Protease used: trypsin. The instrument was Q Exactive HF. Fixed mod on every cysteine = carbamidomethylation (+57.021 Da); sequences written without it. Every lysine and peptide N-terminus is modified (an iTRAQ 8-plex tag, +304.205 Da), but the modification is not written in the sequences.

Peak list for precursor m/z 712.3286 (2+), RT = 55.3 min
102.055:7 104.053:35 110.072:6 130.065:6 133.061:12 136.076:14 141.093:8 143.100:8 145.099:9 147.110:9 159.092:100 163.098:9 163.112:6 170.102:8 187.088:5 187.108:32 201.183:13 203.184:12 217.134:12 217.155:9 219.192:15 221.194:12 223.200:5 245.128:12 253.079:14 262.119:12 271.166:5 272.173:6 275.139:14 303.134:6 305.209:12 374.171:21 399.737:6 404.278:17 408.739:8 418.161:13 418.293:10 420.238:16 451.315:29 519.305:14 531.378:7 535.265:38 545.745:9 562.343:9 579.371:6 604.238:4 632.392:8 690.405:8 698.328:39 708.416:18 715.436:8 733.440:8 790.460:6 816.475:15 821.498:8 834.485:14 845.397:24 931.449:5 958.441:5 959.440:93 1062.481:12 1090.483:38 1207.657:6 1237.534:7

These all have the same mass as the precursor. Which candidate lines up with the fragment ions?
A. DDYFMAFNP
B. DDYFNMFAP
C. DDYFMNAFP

B (DDYFNMFAP). For the b and y ions, the match counts are 4 for A, 7 for B and 5 for C.

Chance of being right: 99%
Identified fragments:
b5	959.440
b3	698.328
b2	535.265
b6	1090.483
M immonium	104.053
y2	187.108
b4	845.397
b1	420.238
Y immonium	136.076
a6	1062.481
a5	931.449